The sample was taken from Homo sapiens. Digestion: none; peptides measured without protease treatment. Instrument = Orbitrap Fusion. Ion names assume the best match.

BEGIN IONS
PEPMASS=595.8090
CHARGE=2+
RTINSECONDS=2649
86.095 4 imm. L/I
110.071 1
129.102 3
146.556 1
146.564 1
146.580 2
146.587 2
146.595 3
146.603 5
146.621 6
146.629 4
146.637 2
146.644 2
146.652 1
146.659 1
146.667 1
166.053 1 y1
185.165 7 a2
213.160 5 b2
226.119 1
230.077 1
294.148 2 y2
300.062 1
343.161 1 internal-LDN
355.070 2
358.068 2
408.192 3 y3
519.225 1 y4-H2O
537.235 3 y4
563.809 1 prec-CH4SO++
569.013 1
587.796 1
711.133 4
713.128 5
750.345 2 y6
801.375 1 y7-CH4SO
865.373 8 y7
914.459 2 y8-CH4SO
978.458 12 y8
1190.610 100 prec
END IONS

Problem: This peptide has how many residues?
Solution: It contains 10 residues.

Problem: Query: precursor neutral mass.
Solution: 1189.603 Da, i.e. (m/z − 1.00728) × 2.

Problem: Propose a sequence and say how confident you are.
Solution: {"VLLDNVENKM[Oxidation]": "confident, 99%"}

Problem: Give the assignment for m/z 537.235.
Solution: The peak at m/z 537.235 is assigned to y4, which represents the last 4 residues (ENKM), charge 1+.

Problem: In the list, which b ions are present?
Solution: b2.

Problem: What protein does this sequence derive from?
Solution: Ubiquitin carboxyl-terminal hydrolase 7 (USP7, Q93009), residues 302 to 311.

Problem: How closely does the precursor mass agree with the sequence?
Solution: m/z calculated: 595.8079. Resulting error: +1.8 ppm.